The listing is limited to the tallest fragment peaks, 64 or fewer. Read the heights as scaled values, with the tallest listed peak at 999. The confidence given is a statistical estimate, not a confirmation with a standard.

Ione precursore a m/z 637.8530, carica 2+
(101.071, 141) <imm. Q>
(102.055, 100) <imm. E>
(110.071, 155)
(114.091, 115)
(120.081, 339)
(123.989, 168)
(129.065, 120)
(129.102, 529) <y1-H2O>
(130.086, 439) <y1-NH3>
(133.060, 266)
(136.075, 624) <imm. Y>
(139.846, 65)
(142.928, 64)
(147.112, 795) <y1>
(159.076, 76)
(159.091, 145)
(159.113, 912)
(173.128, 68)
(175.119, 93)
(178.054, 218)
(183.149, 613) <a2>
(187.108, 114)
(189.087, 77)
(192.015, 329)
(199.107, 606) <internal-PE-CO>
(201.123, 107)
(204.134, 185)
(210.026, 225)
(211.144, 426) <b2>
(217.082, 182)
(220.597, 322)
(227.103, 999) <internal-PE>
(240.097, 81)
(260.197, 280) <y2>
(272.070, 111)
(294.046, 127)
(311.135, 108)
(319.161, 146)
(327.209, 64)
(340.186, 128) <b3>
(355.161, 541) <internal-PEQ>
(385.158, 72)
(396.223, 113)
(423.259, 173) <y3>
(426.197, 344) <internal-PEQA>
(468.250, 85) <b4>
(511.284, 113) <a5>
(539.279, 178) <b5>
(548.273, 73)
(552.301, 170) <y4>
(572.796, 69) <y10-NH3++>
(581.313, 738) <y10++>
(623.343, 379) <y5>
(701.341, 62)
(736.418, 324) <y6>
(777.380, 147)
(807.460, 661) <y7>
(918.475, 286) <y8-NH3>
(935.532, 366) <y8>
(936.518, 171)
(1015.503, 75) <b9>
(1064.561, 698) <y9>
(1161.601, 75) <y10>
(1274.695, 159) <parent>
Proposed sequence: LPEQAIAEYLK [0.99]
Elemental formula: C59H95N13O18
Calculated mass: 1273.6918 Da
Precursor error: -0.3 ppm
Bond coverage: 10 of 10
Measured neutral mass: 1273.691 Da
Order taken from the database: none

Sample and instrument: The protein sample was treated with trypsin for digestion. The instrument in this experiment was Orbitrap Fusion. These are deconvoluted peaks, so an ion of higher charge, the precursor included, can appear at its 1+ m/z.